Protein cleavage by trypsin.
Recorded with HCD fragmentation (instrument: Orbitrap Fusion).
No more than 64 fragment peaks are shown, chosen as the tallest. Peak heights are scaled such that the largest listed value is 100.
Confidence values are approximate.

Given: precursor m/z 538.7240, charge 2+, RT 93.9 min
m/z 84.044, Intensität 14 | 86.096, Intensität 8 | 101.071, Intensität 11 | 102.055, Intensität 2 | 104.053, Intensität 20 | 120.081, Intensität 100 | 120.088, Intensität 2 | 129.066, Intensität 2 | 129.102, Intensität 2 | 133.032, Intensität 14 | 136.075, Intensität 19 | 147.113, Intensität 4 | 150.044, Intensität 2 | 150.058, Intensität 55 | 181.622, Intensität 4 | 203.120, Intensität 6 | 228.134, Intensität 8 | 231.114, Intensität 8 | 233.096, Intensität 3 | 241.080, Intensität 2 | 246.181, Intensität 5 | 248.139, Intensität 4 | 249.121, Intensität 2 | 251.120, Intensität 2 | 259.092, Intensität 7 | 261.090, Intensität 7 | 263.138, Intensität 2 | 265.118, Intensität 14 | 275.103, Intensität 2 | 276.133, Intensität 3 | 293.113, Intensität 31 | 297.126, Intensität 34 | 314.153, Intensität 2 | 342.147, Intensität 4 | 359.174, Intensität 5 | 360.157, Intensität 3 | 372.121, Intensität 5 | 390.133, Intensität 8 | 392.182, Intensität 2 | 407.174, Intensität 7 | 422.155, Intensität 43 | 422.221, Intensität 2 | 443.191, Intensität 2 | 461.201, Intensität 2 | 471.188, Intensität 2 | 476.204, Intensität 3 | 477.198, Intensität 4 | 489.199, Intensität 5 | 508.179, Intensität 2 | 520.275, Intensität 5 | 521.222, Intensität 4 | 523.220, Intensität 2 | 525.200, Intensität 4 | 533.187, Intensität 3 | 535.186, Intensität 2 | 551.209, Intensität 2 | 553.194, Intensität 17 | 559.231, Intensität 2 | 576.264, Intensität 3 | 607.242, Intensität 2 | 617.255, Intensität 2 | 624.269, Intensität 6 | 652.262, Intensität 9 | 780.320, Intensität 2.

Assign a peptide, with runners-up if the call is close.
YEEMVQFM [0.98]

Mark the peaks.
150.058: y1
297.126: y2
293.113: b2
422.155: b3
553.194: b4
652.262: b5
780.320: b6
407.174: y3-18
275.103: b2-18
535.186: b4-18
265.118: a2
525.200: a4
624.269: a5
203.120: internal-MV-28
228.134: internal-VQ
231.114: internal-MV
233.096: internal-EM-28
241.080: internal-EE-18
248.139: internal-QF-28
259.092: internal-EE
261.090: internal-EM
276.133: internal-QF
342.147: internal-EMV-18
359.174: internal-MVQ
360.157: internal-EMV
372.121: internal-EEM-18
390.133: internal-EEM
489.199: internal-EEMV
84.044: imm. E-18
101.071: imm. Q
102.055: imm. E
104.053: imm. M
120.081: imm. F
136.075: imm. Y

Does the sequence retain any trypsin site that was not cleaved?
The peptide contains none.

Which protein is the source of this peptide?
14-3-3-like protein G-BOX factor 14 lambda (GRF6, P48349), residues 23 to 30; number of other genes with the same peptide: 2.